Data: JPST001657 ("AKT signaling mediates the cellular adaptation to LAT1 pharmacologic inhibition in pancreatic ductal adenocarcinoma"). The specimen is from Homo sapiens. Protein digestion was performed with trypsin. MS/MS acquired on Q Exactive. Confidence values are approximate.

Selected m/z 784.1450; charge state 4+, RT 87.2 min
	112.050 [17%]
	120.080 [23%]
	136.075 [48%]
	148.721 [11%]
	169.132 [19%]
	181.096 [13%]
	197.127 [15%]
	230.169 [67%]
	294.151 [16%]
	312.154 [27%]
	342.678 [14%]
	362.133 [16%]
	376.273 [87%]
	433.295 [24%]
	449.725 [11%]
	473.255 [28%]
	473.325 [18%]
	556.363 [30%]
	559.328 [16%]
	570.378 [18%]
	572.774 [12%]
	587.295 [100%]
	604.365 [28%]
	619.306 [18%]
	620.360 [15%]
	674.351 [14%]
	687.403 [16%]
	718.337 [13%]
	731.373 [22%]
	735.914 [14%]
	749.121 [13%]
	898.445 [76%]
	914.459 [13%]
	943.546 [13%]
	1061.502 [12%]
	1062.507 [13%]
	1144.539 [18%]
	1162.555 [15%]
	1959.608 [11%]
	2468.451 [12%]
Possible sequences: {"(+229.16)-NENPVDYTVQIPPSTTYAIT(+79.97)PM(+15.99)K(+229.16)": 0.85}
Monoisotopic mass: 3132.5496 Da | Mass error: +0.4 ppm | Explained intensity: 60% | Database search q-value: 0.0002 | From protein: Interleukin enhancer-binding factor 3 (ILF3, Q12906) | Location: 349-371 | Taxon: Homo sapiens
Fragment ions:
136.075 → immonium Y
169.132 → PV-CO internal
197.127 → PV internal
230.169 → whole tag
312.154 → PVD internal
376.273 → y1
473.255 → b2
556.363 → y3-CH4SO
587.295 → b3
620.360 → y3
898.445 → b6
914.459 → y5
1061.502 → b7
1062.507 → b7+i
1144.539 → b8-H2O
1162.555 → b8